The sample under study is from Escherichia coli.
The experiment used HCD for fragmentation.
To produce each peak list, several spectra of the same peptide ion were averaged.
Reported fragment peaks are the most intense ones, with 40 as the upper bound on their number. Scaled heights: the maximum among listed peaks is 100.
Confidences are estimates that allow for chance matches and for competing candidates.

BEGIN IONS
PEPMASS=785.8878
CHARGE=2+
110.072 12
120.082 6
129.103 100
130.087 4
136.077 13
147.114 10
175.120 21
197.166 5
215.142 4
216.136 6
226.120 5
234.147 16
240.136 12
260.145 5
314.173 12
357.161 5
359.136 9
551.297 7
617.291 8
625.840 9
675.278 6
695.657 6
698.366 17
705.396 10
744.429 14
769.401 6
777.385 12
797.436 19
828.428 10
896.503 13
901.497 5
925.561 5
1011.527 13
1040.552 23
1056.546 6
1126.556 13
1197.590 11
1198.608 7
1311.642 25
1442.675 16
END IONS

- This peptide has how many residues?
  Length: 13 residues.

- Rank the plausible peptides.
  KMNADDVVFTFQR
Assignment confidence: 0.99
Lower-ranked matches: none in contention

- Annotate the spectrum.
  175.120 → y1
551.297 → y4
698.366 → y5
797.436 → y6
896.503 → y7
1011.527 → y8
1126.556 → y9
1197.590 → y10
1311.642 → y11
1442.675 → y12
260.145 → b2
675.278 → b6
357.161 → b3-NH3
777.385 → precursor-NH3^2+
314.173 → int(DVV)
120.082 → imm. F
1198.608 → y10 13C

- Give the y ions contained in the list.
  y1, y4, y5, y6, y7, y8, y9, y10, y11 and y12.

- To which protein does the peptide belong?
  Probable ABC transporter periplasmic-binding protein SapA (sapA, Q47622), residues 117 to 129.